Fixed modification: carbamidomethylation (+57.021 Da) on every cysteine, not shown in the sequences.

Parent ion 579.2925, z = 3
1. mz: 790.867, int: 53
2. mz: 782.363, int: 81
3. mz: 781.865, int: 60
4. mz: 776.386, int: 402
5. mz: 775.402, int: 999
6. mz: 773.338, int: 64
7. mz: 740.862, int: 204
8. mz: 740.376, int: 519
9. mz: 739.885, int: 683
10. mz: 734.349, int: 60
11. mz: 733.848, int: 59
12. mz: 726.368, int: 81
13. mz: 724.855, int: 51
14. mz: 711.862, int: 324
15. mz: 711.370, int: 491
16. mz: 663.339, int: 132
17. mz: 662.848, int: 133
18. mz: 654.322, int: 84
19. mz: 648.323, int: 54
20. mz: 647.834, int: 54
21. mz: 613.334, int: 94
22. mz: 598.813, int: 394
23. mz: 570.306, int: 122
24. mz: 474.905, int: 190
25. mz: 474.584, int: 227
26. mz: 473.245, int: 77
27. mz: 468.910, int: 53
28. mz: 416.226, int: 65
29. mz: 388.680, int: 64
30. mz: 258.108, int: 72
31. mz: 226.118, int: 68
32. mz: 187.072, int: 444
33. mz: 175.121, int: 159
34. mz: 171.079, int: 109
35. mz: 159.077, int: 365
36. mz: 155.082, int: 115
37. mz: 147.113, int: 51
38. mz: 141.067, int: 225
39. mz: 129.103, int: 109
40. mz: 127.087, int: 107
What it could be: {"GEAGPQGPRGSEGPQGVR": "fairly confident, 90%"}
Chemical formula: C70H114N26O26
Calculated monoisotopic mass: 1734.8398 Da
Precursor mass error: +9.2 ppm
Matched intensity: 56%
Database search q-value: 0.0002
Taxon: Homo sapiens
Fragment annotation:
m/z 127.087: int GP-CO
m/z 155.082: int GP
m/z 159.077: a2
m/z 175.121: y1
m/z 187.072: b2
m/z 226.118: int PQ
m/z 258.108: b3
m/z 570.306: y11 2+
m/z 598.813: y12 2+
m/z 613.334: y6
m/z 654.322: y13-NH3 2+
m/z 662.848: y13 2+
m/z 711.370: y14 2+
m/z 739.885: y15 2+
m/z 775.402: y16 2+

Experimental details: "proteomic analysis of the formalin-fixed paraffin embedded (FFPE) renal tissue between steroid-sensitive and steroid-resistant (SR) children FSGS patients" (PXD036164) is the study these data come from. Material from Homo sapiens was analysed. Recorded for this sample: material: kidney biopsy, formalin-fixed paraffin-embedded; clinical group: focal segmental glomerulosclerosis (children). Proteins were digested with trypsin. MS/MS on Q Exactive HF, fragmentation by HCD.